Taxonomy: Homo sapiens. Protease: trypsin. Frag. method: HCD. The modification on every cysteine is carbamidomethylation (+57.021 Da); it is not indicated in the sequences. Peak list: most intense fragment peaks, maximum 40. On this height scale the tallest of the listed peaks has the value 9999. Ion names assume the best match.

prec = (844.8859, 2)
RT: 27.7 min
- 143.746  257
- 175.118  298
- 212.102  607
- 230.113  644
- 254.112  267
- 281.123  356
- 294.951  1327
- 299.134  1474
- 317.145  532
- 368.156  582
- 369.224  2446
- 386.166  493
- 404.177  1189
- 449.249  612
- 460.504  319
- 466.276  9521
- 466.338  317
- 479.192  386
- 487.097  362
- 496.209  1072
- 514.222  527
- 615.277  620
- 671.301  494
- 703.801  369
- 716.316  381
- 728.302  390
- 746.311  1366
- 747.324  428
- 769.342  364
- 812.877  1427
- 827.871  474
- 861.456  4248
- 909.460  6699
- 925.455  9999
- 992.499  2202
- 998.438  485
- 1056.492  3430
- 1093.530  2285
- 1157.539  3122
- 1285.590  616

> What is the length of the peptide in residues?
The peptide is 16 residues long.

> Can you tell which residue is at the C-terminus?
Arginine, symbol R.

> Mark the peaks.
{"925.455": "y8", "466.276": "y4", "861.456": "y8-64", "1056.492": "y9", "1157.539": "y10", "369.224": "y3", "992.499": "y9-64", "299.134": "b4-18", "746.311": "b8-18", "404.177": "b5", "230.113": "b3", "615.277": "b7-18", "1285.590": "y11", "449.249": "y4-17", "212.102": "b3-18", "317.145": "b4", "514.222": "b6-18", "386.166": "b5-18", "175.118": "y1"}

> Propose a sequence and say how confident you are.
AGTSSQTMPTNM(ox)PPPR
Confidence: 85%
Other candidates: AGTSSQTM(ox)PTNMPPPR, probability 10%